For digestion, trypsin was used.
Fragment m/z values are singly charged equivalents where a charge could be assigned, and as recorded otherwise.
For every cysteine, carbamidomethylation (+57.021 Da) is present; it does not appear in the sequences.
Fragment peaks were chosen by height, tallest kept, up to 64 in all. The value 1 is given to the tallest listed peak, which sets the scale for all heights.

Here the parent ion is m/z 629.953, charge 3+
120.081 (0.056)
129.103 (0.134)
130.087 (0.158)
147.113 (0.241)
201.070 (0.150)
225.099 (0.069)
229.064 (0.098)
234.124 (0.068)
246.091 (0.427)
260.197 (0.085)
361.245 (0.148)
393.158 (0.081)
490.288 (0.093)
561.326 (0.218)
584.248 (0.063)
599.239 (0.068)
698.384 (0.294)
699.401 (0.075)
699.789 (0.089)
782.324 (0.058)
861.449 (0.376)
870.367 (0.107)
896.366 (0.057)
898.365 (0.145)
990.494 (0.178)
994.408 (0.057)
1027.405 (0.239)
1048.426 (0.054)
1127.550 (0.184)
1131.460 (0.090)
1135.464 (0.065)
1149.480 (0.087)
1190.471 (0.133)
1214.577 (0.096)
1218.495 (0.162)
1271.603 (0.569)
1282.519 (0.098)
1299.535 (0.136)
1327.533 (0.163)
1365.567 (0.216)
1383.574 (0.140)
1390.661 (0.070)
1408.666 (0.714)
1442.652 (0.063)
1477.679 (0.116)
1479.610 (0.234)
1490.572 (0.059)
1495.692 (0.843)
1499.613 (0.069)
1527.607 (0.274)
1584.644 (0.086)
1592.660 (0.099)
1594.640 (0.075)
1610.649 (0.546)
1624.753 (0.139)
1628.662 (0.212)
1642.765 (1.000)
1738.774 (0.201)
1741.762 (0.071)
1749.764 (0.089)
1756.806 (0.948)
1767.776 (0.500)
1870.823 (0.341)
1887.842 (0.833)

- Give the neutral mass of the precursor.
  1886.837 Da, i.e. (m/z − 1.00728) × 3.

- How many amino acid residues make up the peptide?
  16 residues in total.

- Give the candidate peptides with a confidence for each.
  MNFSHGSHEYHAETIK (confidence 0.99)

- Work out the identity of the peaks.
  y14+ at 1642.765; y15+ at 1756.806; y13+ at 1495.692; precursor+ at 1887.842; y12+ at 1408.666; y11+ at 1271.603; b14-H2O+ at 1610.649; b2+ at 246.091; y7+ at 861.449; y6+ at 698.384; b13+ at 1527.607; y1+ at 147.113; b9+ at 1027.405; y5+ at 561.326; b14+ at 1628.662; y9+ at 1127.550; y8+ at 990.494; b11+ at 1327.533; y1-NH3+ at 130.087; y3+ at 361.245; b8+ at 898.365; y14-H2O+ at 1624.753; a11+ at 1299.535; y1-H2O+ at 129.103; b10+ at 1190.471; y13-H2O+ at 1477.679; a8+ at 870.367; b2-NH3+ at 229.064; y10+ at 1214.577; y4+ at 490.288; b12++ at 699.789; y2+ at 260.197; b3+ at 393.158; y12-H2O+ at 1390.661; SH internal at 225.099; a13+ at 1499.613; b5-H2O+ at 599.239; Imm-F at 120.081

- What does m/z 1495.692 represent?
  At m/z 1495.692 the ion is y13+, which denotes the last 13 residues (SHGSHEYHAETIK), charge 1+.

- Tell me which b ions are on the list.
  b2, b3, b8, b9, b10, b11, b12, b13 and b14.

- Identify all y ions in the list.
  y1, y2, y3, y4, y5, y6, y7, y8, y9, y10, y11, y12, y13, y14 and y15.

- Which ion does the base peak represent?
  The signal at m/z 1642.765 is annotated y14+: the last 14 residues (FSHGSHEYHAETIK), charge 1+.